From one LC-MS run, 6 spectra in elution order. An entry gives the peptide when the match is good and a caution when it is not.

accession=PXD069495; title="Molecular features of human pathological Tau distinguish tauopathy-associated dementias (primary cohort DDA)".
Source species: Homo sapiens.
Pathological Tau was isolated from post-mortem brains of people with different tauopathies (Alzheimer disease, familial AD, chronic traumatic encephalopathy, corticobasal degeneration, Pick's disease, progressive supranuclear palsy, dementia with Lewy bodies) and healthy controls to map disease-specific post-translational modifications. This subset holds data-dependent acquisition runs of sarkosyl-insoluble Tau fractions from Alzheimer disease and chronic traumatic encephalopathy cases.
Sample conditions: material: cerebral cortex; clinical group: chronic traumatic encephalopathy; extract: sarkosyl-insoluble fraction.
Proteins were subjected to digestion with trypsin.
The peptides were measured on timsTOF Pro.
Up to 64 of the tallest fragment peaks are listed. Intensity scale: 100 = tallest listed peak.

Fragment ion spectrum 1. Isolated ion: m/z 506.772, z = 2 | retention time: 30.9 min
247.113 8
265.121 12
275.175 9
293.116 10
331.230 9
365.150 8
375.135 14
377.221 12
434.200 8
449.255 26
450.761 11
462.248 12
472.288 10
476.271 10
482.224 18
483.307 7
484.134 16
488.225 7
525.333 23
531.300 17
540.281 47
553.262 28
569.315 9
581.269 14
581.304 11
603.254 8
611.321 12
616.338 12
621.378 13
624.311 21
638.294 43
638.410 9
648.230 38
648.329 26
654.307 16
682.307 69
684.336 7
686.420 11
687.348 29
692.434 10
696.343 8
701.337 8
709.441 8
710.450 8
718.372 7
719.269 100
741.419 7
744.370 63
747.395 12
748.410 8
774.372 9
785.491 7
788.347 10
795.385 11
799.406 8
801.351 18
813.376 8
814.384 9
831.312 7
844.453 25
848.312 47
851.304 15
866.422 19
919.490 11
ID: not identified

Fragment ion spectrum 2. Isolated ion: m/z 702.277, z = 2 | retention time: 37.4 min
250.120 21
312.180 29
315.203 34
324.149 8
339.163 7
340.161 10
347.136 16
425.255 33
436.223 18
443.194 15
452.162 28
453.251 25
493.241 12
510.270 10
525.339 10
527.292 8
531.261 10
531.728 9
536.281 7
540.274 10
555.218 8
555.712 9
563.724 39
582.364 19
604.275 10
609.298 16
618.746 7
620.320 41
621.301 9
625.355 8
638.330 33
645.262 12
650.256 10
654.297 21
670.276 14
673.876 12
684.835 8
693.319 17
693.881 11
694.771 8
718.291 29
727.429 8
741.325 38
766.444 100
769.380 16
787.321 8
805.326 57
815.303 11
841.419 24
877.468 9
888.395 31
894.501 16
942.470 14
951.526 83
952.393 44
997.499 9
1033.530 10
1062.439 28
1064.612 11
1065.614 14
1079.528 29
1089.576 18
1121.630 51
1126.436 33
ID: NYC[+71.0371]FSGM[+15.9949]SDHR (firm, 99%)
Mods: propionamide on C3 and oxidation on M7
Calculated monoisotopic mass: 1402.5394 Da
Explained intensity: 34%
Stretches of unproven order: G6-D9, H10-R11
Peak identities:
805.33  y7
952.39  y8
563.72  y9 2+
741.33  y7-CH4SO
1126.44  y9
888.40  y8-CH4SO
718.29  y6
312.18  y2
1062.44  y9-CH4SO
452.16  b3
250.12  a2
654.30  y6-CH4SO
670.28  parent-CH4SO 2+
645.26  y10 2+
531.73  y9-CH4SO 2+
787.32  y7-H2O
555.22  y9-NH3 2+

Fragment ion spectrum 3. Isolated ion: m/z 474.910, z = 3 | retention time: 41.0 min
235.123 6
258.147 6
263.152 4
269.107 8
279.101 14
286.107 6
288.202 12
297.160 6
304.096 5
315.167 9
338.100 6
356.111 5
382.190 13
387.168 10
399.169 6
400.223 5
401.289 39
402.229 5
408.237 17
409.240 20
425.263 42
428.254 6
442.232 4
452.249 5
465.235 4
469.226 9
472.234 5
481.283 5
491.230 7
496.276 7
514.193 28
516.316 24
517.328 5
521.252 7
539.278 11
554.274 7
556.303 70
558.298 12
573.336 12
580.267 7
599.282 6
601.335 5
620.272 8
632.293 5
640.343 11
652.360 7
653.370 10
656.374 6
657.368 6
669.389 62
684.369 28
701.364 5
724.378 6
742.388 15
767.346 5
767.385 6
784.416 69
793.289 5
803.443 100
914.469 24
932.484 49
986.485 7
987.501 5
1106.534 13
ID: KTSC[+71.0371]EFT[-18.0106]GDILR (good, 90%)
Mods: propionamide on C4 and dehydration on T7
Calculated monoisotopic mass: 1421.6973 Da
Explained intensity: 41%
Stretches of unproven order: K1-S3, L11-R12
Peak identities:
803.44  y7
556.30  y5-NH3
932.48  y8
401.29  y3
516.32  y4
914.47  y8-H2O
1106.53  y9
573.34  y5
288.20  y2
469.23  parent-NH3 3+
620.27  b5
491.23  b4
656.37  y6
767.35  b6
304.10  internal C[+71.0371]E
402.23  y7 2+

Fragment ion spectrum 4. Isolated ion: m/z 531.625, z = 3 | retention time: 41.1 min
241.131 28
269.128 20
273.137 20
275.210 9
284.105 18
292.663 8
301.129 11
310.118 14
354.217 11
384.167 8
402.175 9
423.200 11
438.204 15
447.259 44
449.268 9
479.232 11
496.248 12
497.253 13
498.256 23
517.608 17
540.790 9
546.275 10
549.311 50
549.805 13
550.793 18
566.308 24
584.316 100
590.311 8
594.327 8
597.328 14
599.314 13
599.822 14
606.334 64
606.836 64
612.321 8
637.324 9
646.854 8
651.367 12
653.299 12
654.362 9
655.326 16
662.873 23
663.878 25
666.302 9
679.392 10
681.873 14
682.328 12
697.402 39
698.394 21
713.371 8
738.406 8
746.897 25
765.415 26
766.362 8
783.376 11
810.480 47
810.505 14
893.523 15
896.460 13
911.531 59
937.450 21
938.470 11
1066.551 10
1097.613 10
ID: GAS[-18.0106]AINWTLIHGDKK (good, 85%)
Mods: dehydration on S3
Calculated monoisotopic mass: 1591.8471 Da
Explained intensity: 64%
Stretches of unproven order: G1-S3, G12-D13
Peak identities:
584.32  y5
606.84  y10 2+ isotope
606.33  y10 2+
911.53  y8
549.31  y9 2+
810.48  y7
447.26  y4
697.40  y6
241.13  a4
566.31  y5-H2O
662.87  y11 2+
698.39  y12 2+
273.14  internal NW-CO
269.13  b4
893.52  y8-H2O
597.33  y10-H2O 2+
896.46  b9
682.33  b7
496.25  b6
479.23  b6-NH3
423.20  internal IHGD
783.38  b8
301.13  internal NW
679.39  y6-H2O
1097.61  y9
540.79  y9-NH3 2+
275.21  y2
402.18  internal NWT
654.36  y11-NH3 2+
292.66  y5 2+
766.36  b8-NH3
384.17  internal NWT-H2O

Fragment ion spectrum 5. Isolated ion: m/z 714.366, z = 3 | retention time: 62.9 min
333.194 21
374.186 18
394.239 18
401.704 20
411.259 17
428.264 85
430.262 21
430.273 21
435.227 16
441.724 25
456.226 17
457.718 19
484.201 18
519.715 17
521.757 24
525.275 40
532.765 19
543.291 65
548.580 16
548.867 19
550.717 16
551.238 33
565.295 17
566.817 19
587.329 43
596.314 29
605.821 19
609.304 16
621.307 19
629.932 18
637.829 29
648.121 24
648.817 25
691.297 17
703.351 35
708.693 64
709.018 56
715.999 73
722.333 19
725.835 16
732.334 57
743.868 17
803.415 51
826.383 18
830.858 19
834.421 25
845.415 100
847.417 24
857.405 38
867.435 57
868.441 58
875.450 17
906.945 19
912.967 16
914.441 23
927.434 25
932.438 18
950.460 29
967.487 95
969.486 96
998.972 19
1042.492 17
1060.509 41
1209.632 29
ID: KAC[+71.0371]ADATLSQITN[-17.0265]NIDPVGR (speculative, 20%); else KAC[+71.0371]ADATLSQITNN[-17.0265]IDPVGR (speculative, 20%)
Peak identities under the best match:
845.42  b8
428.26  y4
543.29  y5
708.69  parent-NH3 3+
868.44  y8 isotope
867.44  y8
732.33  b7
1060.51  b10
525.28  y5-H2O
857.41  b16 2+
1209.63  y11
637.83  b12 2+
950.46  y9-H2O
596.31  y11-H2O 2+
521.76  b10-H2O 2+
914.44  b9-H2O
532.77  y10-NH3 2+
457.72  b9-H2O 2+
932.44  b9
374.19  b3
875.45  y17-H2O 2+
1042.49  b10-H2O

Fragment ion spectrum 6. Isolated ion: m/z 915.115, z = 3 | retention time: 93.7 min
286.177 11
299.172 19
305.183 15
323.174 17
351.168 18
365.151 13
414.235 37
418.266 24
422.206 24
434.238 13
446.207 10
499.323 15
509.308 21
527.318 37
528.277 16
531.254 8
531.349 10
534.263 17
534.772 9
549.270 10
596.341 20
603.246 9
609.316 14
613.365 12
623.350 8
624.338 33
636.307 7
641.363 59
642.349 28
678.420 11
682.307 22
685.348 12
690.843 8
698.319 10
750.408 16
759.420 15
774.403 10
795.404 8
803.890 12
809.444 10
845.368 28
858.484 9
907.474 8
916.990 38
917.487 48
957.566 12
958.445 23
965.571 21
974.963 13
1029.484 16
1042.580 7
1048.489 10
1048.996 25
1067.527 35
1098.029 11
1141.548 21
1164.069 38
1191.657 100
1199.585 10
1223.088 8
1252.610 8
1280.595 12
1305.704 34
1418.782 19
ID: ALNYSVFYYEIQNAPEQAC[+71.0371]HLAK (good, 90%)
Mods: propionamide on C19
Calculated monoisotopic mass: 2742.3112 Da
Explained intensity: 19%
Stretches of unproven order: A1-N3, Y8-I11, N13-A14, P15-A18, C19-K23
Peak identities:
1067.53  y9
642.35  y5
1049.00  y17 2+ isotope
1141.55  y19 2+
299.17  b3
534.26  y9 2+
974.96  y16 2+
1098.03  y18 2+
1048.49  y17 2+
549.27  b5
1252.61  y11
690.84  y12 2+
1223.09  y20 2+
795.40  b7
531.25  b5-H2O